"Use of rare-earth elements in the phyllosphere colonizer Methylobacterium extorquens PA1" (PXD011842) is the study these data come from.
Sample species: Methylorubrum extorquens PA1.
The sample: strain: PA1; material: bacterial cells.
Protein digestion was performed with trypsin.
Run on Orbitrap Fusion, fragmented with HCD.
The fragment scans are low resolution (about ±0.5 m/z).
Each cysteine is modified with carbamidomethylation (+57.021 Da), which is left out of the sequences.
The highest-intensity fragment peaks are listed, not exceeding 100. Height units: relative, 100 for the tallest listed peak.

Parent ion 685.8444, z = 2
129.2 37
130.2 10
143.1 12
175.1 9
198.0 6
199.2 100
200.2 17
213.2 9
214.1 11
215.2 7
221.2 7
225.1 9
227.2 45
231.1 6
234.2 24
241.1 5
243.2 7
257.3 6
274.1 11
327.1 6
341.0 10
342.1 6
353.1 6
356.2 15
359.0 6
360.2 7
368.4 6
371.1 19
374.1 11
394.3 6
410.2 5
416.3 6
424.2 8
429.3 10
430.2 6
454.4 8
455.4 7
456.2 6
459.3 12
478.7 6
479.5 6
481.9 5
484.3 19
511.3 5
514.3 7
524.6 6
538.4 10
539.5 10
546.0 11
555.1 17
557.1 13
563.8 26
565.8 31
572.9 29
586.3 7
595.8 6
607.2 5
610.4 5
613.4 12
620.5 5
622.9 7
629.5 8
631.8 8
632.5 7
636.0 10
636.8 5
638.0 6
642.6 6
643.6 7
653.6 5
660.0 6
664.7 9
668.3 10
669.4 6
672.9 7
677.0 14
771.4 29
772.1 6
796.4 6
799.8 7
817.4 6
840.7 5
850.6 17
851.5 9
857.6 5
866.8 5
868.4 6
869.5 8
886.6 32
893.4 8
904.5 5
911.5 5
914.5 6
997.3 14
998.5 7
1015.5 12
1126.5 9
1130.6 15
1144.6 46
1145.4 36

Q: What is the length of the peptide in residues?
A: 12 residues long.

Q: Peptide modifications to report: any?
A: No, none to report.

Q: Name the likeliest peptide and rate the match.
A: LIEEDGTEIHSK 0.99

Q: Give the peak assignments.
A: y1-18 at 129.2 | a2 at 199.2 | b2 at 227.2 | y2 at 234.2 | y3-18 at 353.1 | b3 at 356.2 | y3 at 371.1 | y4 at 484.3 | y10^2 at 572.9 | y5 at 613.4 | p-18^2 at 677.0 | y7 at 771.4 | y8-18 at 868.4 | b8-18 or y8-17 at 869.5 | y8 at 886.6 | y9 at 1015.5 | y10-18 at 1126.5 | y10 at 1144.6 | y10 13C at 1145.4